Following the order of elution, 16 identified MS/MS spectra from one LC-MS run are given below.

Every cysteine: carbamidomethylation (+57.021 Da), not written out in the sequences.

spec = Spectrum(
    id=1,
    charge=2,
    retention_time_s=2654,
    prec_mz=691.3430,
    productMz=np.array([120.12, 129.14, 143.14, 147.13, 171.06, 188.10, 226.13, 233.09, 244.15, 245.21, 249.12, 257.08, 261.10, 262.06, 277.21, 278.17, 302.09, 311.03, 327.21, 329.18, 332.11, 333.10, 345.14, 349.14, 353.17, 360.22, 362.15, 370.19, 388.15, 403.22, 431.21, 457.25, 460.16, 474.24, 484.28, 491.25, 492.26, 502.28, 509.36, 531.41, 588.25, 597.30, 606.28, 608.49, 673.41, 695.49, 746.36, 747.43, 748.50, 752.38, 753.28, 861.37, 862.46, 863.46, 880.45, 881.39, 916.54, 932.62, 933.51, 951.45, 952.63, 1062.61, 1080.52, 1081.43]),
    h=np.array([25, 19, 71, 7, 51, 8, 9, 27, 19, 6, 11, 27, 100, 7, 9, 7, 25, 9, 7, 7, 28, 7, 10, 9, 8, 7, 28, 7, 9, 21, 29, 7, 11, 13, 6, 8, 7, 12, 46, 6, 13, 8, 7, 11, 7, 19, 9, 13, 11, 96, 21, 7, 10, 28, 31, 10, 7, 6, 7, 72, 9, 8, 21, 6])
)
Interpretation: AVMEAQGSVFTNK - very high, 99%
Matched intensity: 73%
Source protein: Serine hydroxymethyltransferase (glyA, A0A7Y7QY00)
Stretches of unproven order: A1-V2, S8-V9
Explained peaks:
- F immonium, 120.12
- y1-H2O, 129.14
- a2, 143.14
- y1, 147.13
- b2, 171.06
- y2-NH3, 244.15
- y2, 261.10
- b3, 302.09
- y3-NH3, 345.14
- y3, 362.15
- a4, 403.22
- b4, 431.21
- a5, 474.24
- b5-H2O, 484.28
- y4-H2O, 491.25
- b5, 502.28
- y4, 509.36
- y11-H2O(2+), 597.30
- y11(2+), 606.28
- y6, 695.49
- a8, 746.36
- y7, 752.38
- y7 13C, 753.28
- y8-H2O, 862.46
- y8-NH3, 863.46
- y8, 880.45
- y8 13C, 881.39
- y9-H2O, 933.51
- y9, 951.45
- y9 13C, 952.63
- y10-H2O, 1062.61
- y10, 1080.52
- y10 13C, 1081.43

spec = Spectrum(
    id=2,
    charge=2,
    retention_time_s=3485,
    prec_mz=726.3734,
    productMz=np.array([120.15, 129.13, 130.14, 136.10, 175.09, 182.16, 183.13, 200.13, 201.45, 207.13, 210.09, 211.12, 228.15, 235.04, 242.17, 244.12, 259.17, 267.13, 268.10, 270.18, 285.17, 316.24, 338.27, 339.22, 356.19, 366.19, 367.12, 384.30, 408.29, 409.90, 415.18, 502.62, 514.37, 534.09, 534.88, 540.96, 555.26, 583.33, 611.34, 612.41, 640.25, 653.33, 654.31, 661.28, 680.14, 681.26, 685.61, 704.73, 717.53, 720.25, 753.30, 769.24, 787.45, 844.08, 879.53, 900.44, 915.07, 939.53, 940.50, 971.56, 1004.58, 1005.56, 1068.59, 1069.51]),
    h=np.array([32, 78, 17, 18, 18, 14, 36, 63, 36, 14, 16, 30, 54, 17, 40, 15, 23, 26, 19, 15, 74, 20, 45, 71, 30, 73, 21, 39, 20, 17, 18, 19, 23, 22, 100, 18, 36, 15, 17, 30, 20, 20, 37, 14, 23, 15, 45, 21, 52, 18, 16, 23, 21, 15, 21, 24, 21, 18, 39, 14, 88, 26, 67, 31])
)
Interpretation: QVGVPAM(ox)VVFM(ox)NK - very high, 99%
Matched intensity: 46%
Source protein: Elongation factor Tu (tuf, A0A147J9N6)
Stretches of unproven order: Q1-V2, M11-K13
Explained peaks:
- F immonium, 120.15
- y1-H2O, 129.13
- a2, 200.13
- b2-H2O, 210.09
- b2-NH3, 211.12
- b2, 228.15
- y2-NH3, 244.12
- b3-H2O, 267.13
- b3, 285.17
- b4-H2O, 366.19
- b4, 384.30
- y3, 408.29
- y9(2+), 534.88
- y4, 555.26
- y5, 654.31
- parent-H2O(2+), 717.53
- y6, 753.30
- b9-H2O, 879.53
- y7, 900.44
- y8, 971.56
- y9, 1068.59
- y9 13C, 1069.51

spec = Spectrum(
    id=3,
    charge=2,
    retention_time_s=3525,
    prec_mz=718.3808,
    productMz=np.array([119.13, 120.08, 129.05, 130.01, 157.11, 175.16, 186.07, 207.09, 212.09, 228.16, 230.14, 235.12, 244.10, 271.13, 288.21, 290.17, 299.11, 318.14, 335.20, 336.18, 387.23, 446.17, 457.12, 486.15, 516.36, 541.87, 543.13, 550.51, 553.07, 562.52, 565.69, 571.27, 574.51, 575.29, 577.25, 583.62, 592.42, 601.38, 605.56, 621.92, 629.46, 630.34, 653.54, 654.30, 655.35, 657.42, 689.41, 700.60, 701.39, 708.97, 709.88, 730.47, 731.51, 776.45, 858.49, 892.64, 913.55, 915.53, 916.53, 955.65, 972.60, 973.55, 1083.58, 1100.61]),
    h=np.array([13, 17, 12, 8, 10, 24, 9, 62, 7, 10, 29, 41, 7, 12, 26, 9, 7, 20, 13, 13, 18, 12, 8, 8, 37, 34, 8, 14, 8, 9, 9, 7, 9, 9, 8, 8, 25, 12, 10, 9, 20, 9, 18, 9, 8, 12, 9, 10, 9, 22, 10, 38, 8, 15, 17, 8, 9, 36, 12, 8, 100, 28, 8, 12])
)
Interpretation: SFTQGGQTIEVLR - very high, 99%
Matched intensity: 60%
Stretches of unproven order: S1-F2
Explained peaks:
- F immonium, 120.08
- y1-H2O, 157.11
- y1, 175.16
- a2, 207.09
- b2, 235.12
- y2, 288.21
- b3-H2O, 318.14
- b3, 336.18
- y3, 387.23
- b4-H2O, 446.17
- y4, 516.36
- y10-H2O(2+), 541.87
- y11(2+), 601.38
- y5, 629.46
- y5 13C, 630.34
- b7-NH3, 689.41
- y6, 730.47
- y6 13C, 731.51
- y7, 858.49
- y8, 915.53
- y8 13C, 916.53
- y9, 972.60
- y9 13C, 973.55
- y10-NH3, 1083.58
- y10, 1100.61

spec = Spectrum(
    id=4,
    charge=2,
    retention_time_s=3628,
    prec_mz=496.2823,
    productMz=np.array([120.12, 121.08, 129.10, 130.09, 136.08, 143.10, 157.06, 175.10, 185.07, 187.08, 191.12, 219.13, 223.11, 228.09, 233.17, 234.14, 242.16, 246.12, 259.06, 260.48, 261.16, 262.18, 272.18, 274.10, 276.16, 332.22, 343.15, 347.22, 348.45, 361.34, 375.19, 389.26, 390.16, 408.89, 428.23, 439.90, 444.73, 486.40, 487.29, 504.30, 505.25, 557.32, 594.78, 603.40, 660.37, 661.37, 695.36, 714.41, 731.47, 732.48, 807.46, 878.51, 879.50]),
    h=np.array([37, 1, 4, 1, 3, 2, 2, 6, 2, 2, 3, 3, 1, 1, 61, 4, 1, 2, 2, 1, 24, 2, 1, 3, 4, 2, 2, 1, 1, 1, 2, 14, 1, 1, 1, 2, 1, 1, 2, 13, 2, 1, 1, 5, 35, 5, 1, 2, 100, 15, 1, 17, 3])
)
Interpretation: IFAGVDLTR - very high, 99%
Matched intensity: 84%
Stretches of unproven order: G4-V5, D6-L7
Explained peaks:
- F immonium, 120.12
- y1-H2O, 157.06
- y1, 175.10
- a2, 233.17
- b2, 261.16
- y2, 276.16
- b3, 332.22
- y3 or b4, 389.26
- y4, 504.30
- y4 13C, 505.25
- y6, 660.37
- y6 13C, 661.37
- y7-NH3, 714.41
- y7, 731.47
- y7 13C, 732.48
- y8, 878.51
- y8 13C, 879.50

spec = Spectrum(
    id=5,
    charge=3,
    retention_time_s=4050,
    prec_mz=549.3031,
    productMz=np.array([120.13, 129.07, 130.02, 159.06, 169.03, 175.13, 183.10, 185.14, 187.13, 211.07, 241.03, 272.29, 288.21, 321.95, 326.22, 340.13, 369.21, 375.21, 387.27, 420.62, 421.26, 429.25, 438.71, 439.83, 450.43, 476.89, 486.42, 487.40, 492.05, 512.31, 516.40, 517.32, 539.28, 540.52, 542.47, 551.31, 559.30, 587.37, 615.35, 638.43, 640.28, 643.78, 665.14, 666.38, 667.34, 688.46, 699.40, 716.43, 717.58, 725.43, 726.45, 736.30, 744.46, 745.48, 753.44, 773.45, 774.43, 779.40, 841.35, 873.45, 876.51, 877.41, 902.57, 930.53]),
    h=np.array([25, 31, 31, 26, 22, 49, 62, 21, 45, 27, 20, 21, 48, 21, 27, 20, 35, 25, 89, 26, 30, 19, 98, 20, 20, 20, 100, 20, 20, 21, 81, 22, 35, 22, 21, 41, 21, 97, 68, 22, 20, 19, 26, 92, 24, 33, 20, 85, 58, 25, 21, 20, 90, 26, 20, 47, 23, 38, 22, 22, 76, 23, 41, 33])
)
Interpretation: RVLFAEGEEEVVLR - very high, 99%
Matched intensity: 43%
Stretches of unproven order: R1-L3, F4-A5
Explained peaks:
- F immonium, 120.13
- a1 or b2(2+), 129.07
- y1, 175.13
- b3(2+), 185.14
- y2, 288.21
- b3 or y3-H2O, 369.21
- y3, 387.27
- y4, 486.42
- y4 13C, 487.40
- b9(2+) or b4, 516.40
- b5, 587.37
- y5, 615.35
- b6-NH3, 699.40
- b6, 716.43
- y6, 744.46
- b7, 773.45
- b7 13C, 774.43
- y7, 873.45
- b8, 902.57
- y8, 930.53

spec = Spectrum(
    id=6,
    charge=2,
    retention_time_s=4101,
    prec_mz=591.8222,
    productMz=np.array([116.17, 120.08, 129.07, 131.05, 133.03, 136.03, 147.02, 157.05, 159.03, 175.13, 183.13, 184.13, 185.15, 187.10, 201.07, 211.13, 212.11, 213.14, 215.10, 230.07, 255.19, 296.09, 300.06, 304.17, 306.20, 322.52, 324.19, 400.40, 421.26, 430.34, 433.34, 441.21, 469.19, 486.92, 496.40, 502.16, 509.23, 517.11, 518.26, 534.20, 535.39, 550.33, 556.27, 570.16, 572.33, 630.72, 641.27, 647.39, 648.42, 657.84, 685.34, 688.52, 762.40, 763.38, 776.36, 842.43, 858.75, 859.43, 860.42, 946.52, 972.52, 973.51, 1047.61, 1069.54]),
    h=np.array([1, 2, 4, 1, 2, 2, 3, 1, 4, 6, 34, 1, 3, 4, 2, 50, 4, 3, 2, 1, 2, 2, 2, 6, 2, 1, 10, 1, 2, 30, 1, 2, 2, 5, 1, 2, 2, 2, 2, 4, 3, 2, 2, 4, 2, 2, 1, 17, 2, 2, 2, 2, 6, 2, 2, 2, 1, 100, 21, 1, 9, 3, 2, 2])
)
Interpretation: LPIPDLTEER - very high, 99%
Matched intensity: 77%
Stretches of unproven order: T7-E8
Explained peaks:
- y1, 175.13
- a2, 183.13
- b2, 211.13
- y2, 304.17
- b3 or y5(2+), 324.19
- b4, 421.26
- y7(2+), 430.34
- y8(2+), 486.92
- y4, 534.20
- y5, 647.39
- y5 13C, 648.42
- y6, 762.40
- y6 13C, 763.38
- y7-NH3, 842.43
- y7, 859.43
- y7 13C, 860.42
- y8, 972.52
- y8 13C, 973.51
- y9, 1069.54

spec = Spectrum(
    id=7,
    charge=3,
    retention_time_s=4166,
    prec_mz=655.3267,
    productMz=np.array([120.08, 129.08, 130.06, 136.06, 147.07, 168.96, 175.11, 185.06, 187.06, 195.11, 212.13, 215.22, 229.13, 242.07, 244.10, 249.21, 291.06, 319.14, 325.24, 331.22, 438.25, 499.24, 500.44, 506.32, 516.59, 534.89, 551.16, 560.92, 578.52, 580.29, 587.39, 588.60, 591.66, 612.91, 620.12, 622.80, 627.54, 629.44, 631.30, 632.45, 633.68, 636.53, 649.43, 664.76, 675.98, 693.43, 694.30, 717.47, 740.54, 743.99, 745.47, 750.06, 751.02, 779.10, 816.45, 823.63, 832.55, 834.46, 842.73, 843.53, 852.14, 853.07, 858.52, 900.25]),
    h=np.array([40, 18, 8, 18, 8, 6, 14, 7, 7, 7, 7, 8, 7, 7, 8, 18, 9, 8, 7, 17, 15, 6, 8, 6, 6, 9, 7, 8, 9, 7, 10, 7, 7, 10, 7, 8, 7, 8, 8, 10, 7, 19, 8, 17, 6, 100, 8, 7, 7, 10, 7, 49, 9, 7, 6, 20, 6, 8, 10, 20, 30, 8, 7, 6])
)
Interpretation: GGFGFLGGPGETQIEADRR - high, 90%
Matched intensity: 42%
Stretches of unproven order: G1-F3, L6-G7, G8-D17
Explained peaks:
- F immonium, 120.08
- y1, 175.11
- b3-H2O, 244.10
- b4, 319.14
- y2, 331.22
- y4-H2O, 499.24
- y14(3+) or y4-NH3, 500.44
- parent-H2O(3+), 649.43
- y12(2+), 664.76
- b8 or y13(2+), 693.43
- y14(2+), 750.06
- y15(2+), 823.63
- y16(2+), 852.14

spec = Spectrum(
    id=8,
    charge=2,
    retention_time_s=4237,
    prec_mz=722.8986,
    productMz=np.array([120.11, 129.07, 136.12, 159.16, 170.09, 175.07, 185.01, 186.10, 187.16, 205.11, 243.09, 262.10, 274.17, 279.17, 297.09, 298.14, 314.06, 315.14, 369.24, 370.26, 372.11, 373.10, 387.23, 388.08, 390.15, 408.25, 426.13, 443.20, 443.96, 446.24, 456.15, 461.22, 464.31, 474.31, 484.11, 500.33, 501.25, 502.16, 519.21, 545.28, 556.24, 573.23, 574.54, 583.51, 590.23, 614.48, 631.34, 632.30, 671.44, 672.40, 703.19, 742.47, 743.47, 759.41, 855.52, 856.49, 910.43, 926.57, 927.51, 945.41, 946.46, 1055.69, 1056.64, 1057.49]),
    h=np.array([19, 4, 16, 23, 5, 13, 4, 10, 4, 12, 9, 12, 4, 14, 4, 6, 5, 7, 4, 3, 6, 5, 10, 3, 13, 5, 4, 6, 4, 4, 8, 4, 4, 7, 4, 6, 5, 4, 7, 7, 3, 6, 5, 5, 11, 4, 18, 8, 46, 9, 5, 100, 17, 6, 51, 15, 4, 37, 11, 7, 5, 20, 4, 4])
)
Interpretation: FGGQEAIAGNILVR - very high, 99%
Matched intensity: 63%
Source protein: 50S ribosomal protein L27 (rpmA, A0ABU5LQH5)
Stretches of unproven order: F1-G2
Explained peaks:
- y1, 175.07
- b2, 205.11
- b3, 262.10
- y2, 274.17
- y3-H2O, 369.24
- b4-H2O, 372.11
- y3, 387.23
- y3 13C, 388.08
- b4, 390.15
- y4, 500.33
- b5, 519.21
- b6-NH3, 573.23
- b6, 590.23
- y5, 614.48
- y6, 671.44
- y6 13C, 672.40
- b7, 703.19
- y7, 742.47
- y7 13C, 743.47
- y8, 855.52
- y8 13C, 856.49
- y9, 926.57
- y9 13C, 927.51
- b10, 945.41
- b10 13C, 946.46
- y10, 1055.69
- y10 13C, 1056.64

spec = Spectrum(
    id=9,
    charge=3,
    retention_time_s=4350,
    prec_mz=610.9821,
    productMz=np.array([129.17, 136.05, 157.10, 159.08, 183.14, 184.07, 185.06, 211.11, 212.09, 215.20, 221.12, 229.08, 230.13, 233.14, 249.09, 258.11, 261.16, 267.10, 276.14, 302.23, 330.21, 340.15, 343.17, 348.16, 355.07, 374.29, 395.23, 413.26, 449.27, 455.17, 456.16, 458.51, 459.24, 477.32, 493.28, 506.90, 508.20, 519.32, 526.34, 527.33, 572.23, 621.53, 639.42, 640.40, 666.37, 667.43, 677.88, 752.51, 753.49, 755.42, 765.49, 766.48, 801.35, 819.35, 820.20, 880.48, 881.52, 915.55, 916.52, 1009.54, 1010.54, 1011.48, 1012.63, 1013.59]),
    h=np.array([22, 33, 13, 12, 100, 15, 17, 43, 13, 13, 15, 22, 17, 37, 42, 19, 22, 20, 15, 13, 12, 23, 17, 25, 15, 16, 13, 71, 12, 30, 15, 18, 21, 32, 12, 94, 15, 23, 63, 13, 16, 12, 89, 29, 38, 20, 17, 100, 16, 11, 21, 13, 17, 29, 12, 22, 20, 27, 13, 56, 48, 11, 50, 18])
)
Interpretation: M(ox)TVELNDPYILIHEK - very high, 99%
Matched intensity: 51%
Stretches of unproven order: M1-T2, N6-D7, E14-K15
Explained peaks:
- y1-H2O, 129.17
- Y immonium, 136.05
- a2, 221.12
- b2, 249.09
- y2, 276.14
- b3-H2O, 330.21
- b3, 348.16
- y3-H2O, 395.23
- y3, 413.26
- a4 or y7-H2O(2+), 449.27
- y7(2+), 458.51
- b4, 477.32
- y8(2+), 506.90
- y4, 526.34
- y4 13C, 527.33
- y10(2+), 621.53
- y5, 639.42
- y5 13C, 640.40
- y11(2+), 677.88
- y6, 752.51
- y6 13C, 753.49
- b7-H2O, 801.35
- b7, 819.35
- b7 13C, 820.20
- y7, 915.55
- y8, 1012.63
- y8 13C, 1013.59

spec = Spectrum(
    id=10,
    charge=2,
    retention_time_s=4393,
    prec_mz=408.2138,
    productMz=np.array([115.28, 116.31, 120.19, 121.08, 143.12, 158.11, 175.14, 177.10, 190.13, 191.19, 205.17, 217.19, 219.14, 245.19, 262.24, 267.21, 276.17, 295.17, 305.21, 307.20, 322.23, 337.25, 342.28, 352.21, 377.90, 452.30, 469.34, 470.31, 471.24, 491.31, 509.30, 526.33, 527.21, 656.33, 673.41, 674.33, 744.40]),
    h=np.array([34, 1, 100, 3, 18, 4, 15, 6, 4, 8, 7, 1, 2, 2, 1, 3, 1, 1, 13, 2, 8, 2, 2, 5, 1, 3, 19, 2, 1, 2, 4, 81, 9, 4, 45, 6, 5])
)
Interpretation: AAFGFFR - very high, 99%
Matched intensity: 87%
Stretches of unproven order: none
Explained peaks:
- a2, 115.28
- F immonium, 120.19
- b2, 143.12
- y1-NH3, 158.11
- y1, 175.14
- a3, 262.24
- y2-NH3, 305.21
- y2, 322.23
- y5(2+), 337.25
- y3-NH3, 452.30
- y3, 469.34
- y3 13C, 470.31
- y4-NH3, 509.30
- y4, 526.33
- y4 13C, 527.21
- y5-NH3, 656.33
- y5, 673.41
- y5 13C, 674.33
- y6, 744.40

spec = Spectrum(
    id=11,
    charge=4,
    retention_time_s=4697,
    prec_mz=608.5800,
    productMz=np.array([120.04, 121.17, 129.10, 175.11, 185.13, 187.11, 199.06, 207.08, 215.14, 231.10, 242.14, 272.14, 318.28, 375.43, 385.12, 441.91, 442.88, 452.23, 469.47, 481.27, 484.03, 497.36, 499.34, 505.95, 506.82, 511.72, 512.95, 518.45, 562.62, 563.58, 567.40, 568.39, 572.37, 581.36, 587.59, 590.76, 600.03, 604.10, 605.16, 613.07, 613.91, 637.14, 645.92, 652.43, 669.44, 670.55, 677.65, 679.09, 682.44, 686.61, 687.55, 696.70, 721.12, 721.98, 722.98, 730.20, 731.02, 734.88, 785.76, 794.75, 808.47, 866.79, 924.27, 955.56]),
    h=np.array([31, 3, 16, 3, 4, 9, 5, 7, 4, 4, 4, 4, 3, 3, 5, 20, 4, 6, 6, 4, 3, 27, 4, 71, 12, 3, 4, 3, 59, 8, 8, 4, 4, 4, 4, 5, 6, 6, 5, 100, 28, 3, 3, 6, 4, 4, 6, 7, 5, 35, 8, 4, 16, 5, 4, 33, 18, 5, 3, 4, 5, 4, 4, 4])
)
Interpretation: ETLKLDGSESFTIQNVAGLRPR - very high, 99%
Matched intensity: 55%
Source protein: Aconitate hydratase (acnA, A0ABU5LTU5)
Stretches of unproven order: E1-T2, L3-E9, N15-V16, A17-R20
Explained peaks:
- F immonium, 120.04
- y1, 175.11
- b2, 231.10
- y2, 272.14
- y8(2+), 441.91
- y9(2+), 505.95
- y10(2+), 562.62
- b5-H2O, 567.40
- y11(2+), 613.07
- y6, 669.44
- y12(2+), 686.61
- y13-H2O(2+) or b20(3+), 721.12
- y13(2+), 730.20

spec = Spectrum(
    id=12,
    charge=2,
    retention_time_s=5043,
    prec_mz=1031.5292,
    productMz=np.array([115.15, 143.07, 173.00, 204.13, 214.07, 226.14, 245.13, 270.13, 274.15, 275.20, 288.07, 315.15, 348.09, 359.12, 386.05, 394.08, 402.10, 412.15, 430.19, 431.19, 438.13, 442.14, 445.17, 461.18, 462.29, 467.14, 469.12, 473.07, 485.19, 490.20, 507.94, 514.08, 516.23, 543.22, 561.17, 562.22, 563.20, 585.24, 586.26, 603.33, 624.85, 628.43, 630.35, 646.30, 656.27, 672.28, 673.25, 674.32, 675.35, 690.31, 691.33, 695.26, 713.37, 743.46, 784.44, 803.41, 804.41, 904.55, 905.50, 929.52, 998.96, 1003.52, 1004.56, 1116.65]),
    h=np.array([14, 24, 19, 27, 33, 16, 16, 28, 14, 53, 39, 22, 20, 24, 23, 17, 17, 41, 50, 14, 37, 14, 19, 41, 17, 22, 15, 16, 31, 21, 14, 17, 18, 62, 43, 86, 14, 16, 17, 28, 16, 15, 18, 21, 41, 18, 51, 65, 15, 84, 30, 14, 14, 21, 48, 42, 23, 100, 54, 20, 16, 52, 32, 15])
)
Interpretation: AAATDMLGNTLVTIQTGEAGK - very high, 99%
Matched intensity: 62%
Source protein: Succinate--CoA ligase [ADP-forming] subunit beta (sucC, A0A7Y7URV4)
Stretches of unproven order: G8-T10, G17-E18, G20-K21
Explained peaks:
- a2, 115.15
- b2, 143.07
- y2, 204.13
- b3, 214.07
- y3, 275.20
- b4, 315.15
- a5, 402.10
- b5-H2O, 412.15
- b5, 430.19
- b5 13C, 431.19
- y5, 461.18
- y5 13C, 462.29
- b6-H2O, 543.22
- b6, 561.17
- y6, 562.22
- y6 13C, 563.20
- a7, 646.30
- b7-H2O, 656.27
- y7-H2O, 672.28
- b7, 674.32
- b7 13C, 675.35
- y7, 690.31
- y7 13C, 691.33
- b8-H2O, 713.37
- y8, 803.41
- y8 13C, 804.41
- y9, 904.55
- y9 13C, 905.50
- y10, 1003.52
- y10 13C, 1004.56
- y11, 1116.65

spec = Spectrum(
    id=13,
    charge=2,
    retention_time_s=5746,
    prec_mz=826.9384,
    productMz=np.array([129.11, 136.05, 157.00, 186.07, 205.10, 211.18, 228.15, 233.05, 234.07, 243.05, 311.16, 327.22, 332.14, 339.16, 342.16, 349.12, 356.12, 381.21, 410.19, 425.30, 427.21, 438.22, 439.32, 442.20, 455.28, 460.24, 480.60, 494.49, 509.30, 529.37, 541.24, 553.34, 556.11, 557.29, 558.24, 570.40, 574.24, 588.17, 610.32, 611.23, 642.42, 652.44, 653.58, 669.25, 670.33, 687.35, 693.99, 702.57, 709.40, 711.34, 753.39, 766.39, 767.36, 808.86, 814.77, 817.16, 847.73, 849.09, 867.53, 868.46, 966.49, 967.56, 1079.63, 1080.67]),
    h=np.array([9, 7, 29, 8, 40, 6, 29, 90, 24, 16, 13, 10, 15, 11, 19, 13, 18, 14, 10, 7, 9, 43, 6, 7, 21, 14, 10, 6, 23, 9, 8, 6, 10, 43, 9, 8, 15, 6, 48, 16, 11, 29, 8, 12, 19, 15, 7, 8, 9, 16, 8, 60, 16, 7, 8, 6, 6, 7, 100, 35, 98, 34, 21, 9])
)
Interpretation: TMVQNLVTGVTAGFSK - very high, 99%
Matched intensity: 70%
Source protein: Large ribosomal subunit protein uL6 (rplF, A0A147ITQ4)
Stretches of unproven order: T1-M2, F14-K16
Explained peaks:
- y1-H2O, 129.11
- a2, 205.10
- b2, 233.05
- b3, 332.14
- y3, 381.21
- y9-H2O(2+), 425.30
- y4, 438.22
- y4 13C, 439.32
- b4-H2O, 442.20
- b4, 460.24
- y5, 509.30
- b5-NH3, 557.29
- b5-NH3 13C, 558.24
- b5, 574.24
- y6, 610.32
- y6 13C, 611.23
- y13-H2O(2+), 652.44
- b6-H2O, 669.25
- b6-NH3, 670.33
- b6, 687.35
- y7, 709.40
- y14(2+), 711.34
- y8, 766.39
- y8 13C, 767.36
- y9, 867.53
- y9 13C, 868.46
- y10, 966.49
- y10 13C, 967.56
- y11, 1079.63
- y11 13C, 1080.67

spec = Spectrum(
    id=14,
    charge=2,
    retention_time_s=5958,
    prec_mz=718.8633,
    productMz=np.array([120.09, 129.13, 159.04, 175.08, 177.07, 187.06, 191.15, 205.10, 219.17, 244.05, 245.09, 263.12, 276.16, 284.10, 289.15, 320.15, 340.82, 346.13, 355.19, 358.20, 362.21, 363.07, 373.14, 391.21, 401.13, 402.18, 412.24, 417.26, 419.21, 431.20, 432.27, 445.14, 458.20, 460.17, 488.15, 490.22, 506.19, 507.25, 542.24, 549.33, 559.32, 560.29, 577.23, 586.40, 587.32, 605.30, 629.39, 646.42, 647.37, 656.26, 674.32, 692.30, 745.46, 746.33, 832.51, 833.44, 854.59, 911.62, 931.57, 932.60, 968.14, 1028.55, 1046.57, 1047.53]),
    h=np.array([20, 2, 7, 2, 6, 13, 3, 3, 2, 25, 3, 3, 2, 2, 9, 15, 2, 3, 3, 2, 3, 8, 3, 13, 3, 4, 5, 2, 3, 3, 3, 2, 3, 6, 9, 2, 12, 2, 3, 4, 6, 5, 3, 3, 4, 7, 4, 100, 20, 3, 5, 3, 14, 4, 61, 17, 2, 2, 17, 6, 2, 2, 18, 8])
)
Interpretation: DAGFDVSVPFLGGR - very high, 99%
Matched intensity: 79%
Source protein: Catalase-peroxidase (katG, A0ABU5LLH5)
Stretches of unproven order: D1-A2
Explained peaks:
- F immonium, 120.09
- a2, 159.04
- y1, 175.08
- b2, 187.06
- b3, 244.05
- y3, 289.15
- a4, 363.07
- b4-H2O, 373.14
- b4, 391.21
- y4, 402.18
- b5-H2O, 488.15
- b5, 506.19
- b5 13C, 507.25
- y5, 549.33
- a6, 577.23
- b6-H2O, 587.32
- b6, 605.30
- y6-NH3, 629.39
- y6, 646.42
- y6 13C, 647.37
- b7-H2O, 674.32
- b7, 692.30
- y7, 745.46
- y7 13C, 746.33
- y8, 832.51
- y8 13C, 833.44
- y9, 931.57
- y9 13C, 932.60
- y10-H2O, 1028.55
- y10, 1046.57
- y10 13C, 1047.53

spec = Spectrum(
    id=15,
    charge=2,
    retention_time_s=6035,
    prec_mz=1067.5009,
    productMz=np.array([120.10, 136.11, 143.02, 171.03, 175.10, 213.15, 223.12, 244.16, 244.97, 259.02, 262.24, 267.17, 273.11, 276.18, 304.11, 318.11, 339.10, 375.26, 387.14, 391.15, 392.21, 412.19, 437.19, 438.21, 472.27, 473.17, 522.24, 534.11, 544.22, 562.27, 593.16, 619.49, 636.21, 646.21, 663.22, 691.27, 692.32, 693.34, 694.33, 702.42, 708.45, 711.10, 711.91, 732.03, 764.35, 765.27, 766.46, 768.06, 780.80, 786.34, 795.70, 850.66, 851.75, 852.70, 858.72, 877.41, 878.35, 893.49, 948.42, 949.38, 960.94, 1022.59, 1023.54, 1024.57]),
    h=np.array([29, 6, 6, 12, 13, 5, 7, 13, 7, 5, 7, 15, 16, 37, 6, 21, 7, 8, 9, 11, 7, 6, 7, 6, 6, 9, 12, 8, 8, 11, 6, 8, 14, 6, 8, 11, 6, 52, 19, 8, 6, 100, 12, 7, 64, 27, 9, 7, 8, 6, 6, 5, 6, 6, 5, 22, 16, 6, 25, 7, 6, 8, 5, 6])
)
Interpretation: VAFFNELDSYAIAGNMDTR - very high, 99%
Matched intensity: 50%
Source protein: UDP-glucose 6-dehydrogenase (N4G62_13510, A0ABU5LT07)
Stretches of unproven order: V1-A2, F4-E6, L7-Y10
Explained peaks:
- F immonium, 120.10
- Y immonium, 136.11
- a2, 143.02
- b2, 171.03
- y1, 175.10
- y2, 276.18
- b3, 318.11
- y3, 391.15
- a4, 437.19
- y4, 522.24
- b5-NH3, 562.27
- y5, 636.21
- b6-NH3, 691.27
- b6-NH3 13C, 692.32
- y6, 693.34
- y6 13C, 694.33
- b6, 708.45
- y7, 764.35
- y7 13C, 765.27
- y8, 877.41
- y9, 948.42
- y9 13C, 949.38

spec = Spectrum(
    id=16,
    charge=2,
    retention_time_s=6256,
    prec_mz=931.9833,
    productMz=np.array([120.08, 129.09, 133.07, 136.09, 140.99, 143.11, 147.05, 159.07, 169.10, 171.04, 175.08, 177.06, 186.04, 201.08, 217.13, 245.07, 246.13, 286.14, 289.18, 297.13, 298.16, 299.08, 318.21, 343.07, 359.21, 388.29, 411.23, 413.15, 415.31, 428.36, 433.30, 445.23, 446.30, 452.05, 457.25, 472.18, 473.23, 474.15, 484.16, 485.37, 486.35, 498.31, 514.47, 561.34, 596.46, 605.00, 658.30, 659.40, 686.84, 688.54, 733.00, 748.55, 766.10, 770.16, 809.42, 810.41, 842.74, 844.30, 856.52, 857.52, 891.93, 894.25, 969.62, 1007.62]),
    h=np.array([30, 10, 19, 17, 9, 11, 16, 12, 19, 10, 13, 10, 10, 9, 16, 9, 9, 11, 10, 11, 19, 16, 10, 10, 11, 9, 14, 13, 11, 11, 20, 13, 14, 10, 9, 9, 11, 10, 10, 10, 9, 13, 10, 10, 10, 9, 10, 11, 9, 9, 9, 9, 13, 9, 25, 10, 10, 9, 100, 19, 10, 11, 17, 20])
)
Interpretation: FGLDGGESMIPALESVIK - high, 90%
Matched intensity: 32%
Stretches of unproven order: F1-L3, G5-M9, P11-A12, L13-E14, V16-I17
Explained peaks:
- y1-H2O, 129.09
- y1, 147.05
- a2, 177.06
- b3, 318.21
- y3, 359.21
- b4-H2O, 415.31
- b4, 433.30
- y4, 446.30
- b5-H2O, 472.18
- y9(2+), 485.37
- b7-H2O, 658.30
- y6, 688.54
- y8, 856.52
- y8 13C, 857.52
- y9, 969.62

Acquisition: Organisms in this study: Rhizobium sp. Leaf68 and Sphingomonas sp. Leaf257. Cleaved with trypsin. Acquisition details: instrument Orbitrap Fusion, fragmentation HCD. MS2 resolution: low (0.5 m/z tolerance).